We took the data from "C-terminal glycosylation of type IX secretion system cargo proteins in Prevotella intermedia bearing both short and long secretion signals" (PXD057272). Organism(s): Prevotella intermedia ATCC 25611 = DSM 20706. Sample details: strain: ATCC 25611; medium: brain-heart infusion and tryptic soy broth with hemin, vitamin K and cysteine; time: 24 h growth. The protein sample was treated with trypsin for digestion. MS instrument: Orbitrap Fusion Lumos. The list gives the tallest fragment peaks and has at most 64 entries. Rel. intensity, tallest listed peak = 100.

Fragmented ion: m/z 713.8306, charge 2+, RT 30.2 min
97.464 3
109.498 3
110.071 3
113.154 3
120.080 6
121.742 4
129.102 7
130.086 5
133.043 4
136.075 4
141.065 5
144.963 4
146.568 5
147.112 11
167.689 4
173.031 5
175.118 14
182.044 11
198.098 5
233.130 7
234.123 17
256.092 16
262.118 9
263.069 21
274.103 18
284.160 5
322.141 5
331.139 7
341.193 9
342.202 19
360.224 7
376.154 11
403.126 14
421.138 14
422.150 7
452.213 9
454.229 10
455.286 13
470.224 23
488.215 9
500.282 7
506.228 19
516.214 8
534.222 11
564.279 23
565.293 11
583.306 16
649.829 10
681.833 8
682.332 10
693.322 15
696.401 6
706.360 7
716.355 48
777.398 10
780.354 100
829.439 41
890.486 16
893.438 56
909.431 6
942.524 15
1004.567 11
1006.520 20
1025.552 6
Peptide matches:
* GTDM(+15.99)LLSEGM(+15.99)NVK (prob. 99%)
Mods: oxidation on M4 and oxidation on M10; Chemical formula: C57H99N15O23S2; Monoisotopic mass: 1425.6480 Da; Precursor error: -0.9 ppm; Protein match: DNA primase (dnaG, A0AAD1BIS9); Protein positions: 328-340; Taxon: Prevotella intermedia; Observed mass: 1425.647 Da
Peak annotations:
ion	m/z
y1-H2O	129.102
y1-NH3	130.086
b2-H2O	141.065
y1	147.112
b3-H2O	256.092
b3	274.103
y3	360.224
int DM(+15.99)L	376.154
b4-H2O	403.126
b4	421.138
b5-CH4SO	470.224
y5-CH4SO	500.282
a5	506.228
b5-H2O	516.214
b5	534.222
y5	564.279
b6-CH4SO	583.306
p-CH4SO 2+	681.833
p-CH4SO 2+ isotope	682.332
y6	693.322
y7-CH4SO	716.355
y7	780.354
y8-CH4SO	829.439
y8	893.438
y9-CH4SO	942.524
y9	1006.520
Further peaks fit a co-eluting peptide: NFC(+57.02)IIAHIDHGK, charge 2, m/z 712.86; its peaks: b2 262.118, y3 341.193, b3 422.150, y6 706.360, y7 777.398, y8 890.486